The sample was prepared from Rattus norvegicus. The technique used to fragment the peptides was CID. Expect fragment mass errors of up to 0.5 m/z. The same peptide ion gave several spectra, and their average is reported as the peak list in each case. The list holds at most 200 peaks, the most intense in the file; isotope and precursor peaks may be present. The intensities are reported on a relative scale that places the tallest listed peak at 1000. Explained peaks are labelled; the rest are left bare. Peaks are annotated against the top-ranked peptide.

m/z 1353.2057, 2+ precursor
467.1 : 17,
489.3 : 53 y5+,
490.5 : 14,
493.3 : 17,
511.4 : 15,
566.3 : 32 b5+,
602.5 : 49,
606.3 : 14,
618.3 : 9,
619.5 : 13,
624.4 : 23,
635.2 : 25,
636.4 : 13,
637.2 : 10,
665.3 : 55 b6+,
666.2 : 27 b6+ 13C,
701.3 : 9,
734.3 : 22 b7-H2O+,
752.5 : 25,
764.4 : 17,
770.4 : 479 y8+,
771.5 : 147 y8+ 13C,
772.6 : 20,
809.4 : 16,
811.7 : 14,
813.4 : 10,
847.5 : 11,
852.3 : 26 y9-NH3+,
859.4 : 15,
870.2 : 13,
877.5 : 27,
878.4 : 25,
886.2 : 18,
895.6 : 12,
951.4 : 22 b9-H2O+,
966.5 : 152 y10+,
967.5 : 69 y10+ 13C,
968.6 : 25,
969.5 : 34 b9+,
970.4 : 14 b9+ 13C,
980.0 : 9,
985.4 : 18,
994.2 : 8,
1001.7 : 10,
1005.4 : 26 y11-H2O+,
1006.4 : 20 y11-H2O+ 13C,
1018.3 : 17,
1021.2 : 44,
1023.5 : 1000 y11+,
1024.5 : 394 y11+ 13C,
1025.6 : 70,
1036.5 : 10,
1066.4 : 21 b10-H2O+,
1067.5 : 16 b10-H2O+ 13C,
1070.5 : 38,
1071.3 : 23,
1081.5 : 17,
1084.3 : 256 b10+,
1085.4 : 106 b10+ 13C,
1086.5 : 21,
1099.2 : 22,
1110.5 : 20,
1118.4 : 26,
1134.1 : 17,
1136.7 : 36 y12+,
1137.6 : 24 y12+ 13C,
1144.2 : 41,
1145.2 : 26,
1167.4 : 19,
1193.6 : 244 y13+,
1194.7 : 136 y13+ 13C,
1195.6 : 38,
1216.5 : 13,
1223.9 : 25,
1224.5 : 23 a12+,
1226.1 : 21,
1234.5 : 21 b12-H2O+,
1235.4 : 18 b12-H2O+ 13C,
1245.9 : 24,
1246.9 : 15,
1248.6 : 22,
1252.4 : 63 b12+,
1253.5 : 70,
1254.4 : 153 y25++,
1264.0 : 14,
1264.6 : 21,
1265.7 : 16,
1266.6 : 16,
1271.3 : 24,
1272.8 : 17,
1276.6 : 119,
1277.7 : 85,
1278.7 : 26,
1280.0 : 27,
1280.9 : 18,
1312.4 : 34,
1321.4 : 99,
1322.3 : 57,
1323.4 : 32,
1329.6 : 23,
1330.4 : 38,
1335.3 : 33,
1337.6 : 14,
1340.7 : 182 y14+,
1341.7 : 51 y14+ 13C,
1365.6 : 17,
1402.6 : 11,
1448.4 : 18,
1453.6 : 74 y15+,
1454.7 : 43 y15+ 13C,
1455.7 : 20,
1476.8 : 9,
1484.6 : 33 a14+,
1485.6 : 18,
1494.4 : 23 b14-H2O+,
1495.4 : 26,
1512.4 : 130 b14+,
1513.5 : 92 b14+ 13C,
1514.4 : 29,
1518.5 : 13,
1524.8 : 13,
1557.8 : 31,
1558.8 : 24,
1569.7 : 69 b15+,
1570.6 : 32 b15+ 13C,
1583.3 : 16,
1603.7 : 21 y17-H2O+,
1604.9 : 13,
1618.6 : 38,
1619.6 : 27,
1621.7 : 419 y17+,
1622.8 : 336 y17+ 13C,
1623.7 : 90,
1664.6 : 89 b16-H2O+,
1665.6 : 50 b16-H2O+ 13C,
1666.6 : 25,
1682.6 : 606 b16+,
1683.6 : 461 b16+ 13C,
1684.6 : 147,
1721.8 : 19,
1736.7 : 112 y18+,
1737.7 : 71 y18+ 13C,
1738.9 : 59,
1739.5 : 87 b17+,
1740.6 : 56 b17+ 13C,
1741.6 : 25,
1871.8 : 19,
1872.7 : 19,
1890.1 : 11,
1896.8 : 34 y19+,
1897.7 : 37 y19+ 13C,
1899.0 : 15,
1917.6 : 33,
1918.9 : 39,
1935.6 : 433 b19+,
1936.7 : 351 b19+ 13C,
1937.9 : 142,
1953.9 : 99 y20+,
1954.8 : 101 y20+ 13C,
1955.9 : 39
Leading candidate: VVGYFVSGC[Carbamidomethyl]DPAIM[Oxidation]GIGPVPAITGALK
Reliability: near certain, 99%
Runners-up: -
Modified residues: carbamidomethylation on C9 and oxidation on M14 | Chemical formula: C123H197N29O35S2 | Calculated monoisotopic mass: 2704.3968 Da | Intensity explained: 73% | Protein's organism: Rattus norvegicus | Residues whose order the peaks leave open: G3-F5, P11-A12, P18-V19, P20-I22, T23-K27